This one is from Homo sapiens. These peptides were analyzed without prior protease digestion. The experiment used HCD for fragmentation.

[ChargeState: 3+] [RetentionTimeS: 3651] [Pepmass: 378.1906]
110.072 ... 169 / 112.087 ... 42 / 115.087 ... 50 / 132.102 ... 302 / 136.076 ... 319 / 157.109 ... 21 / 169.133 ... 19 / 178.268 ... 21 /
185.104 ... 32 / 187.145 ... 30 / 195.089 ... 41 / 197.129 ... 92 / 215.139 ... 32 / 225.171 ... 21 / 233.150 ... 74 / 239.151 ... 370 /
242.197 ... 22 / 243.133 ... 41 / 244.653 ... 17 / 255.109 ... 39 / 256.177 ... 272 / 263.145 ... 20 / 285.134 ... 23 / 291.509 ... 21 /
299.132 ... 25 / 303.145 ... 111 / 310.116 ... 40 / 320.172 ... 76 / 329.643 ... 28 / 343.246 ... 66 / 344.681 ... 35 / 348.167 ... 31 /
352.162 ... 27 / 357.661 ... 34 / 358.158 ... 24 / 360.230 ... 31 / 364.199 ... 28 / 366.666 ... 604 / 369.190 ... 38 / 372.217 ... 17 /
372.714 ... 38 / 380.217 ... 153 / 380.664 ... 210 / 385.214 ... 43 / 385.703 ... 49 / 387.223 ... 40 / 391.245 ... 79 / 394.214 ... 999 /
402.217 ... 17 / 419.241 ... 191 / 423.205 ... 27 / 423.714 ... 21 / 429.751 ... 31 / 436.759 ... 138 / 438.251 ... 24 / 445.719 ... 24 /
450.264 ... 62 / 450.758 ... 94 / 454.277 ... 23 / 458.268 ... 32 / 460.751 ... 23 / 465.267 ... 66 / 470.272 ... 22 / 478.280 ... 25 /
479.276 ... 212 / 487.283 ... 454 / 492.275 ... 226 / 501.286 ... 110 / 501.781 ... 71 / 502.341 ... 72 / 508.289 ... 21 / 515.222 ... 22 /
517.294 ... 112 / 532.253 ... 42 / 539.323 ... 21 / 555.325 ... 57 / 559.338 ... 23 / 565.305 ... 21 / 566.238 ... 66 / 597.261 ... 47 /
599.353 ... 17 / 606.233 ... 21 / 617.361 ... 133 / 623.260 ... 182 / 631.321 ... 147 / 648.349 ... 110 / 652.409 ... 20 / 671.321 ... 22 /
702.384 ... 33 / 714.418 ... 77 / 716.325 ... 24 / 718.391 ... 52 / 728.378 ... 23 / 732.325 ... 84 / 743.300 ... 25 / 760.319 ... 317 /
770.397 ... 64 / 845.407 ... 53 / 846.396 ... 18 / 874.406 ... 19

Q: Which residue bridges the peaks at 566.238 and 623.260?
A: They sit 57.022 apart, and that matches glycine (G) (residue mass 57.021).

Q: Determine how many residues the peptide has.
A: Number of residues: 9.

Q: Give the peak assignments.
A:
* 136.076 = imm(Y)
* 760.319 = b6
* 132.102 = y1
* 380.664 = b6(2+)
* 623.260 = b5
* 110.072 = imm(H)
* 303.145 = b2-NH3
* 732.325 = a6
* 320.172 = b2
* 566.238 = b4
* 112.087 = imm(R-NH3)
* 243.133 = y2-NH3
* 310.116 = DGH internal
* 743.300 = b6-NH3
* 606.233 = b5-NH3

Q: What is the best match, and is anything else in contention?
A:
1. YRMDGHIQL - high
Probable second peptide in the scan: VRYPDRITL, charge 3, m/z 378.22; its peaks: y2 233.150, b2 256.177, b3 419.241, y5 617.361, b5 631.321, y6 714.418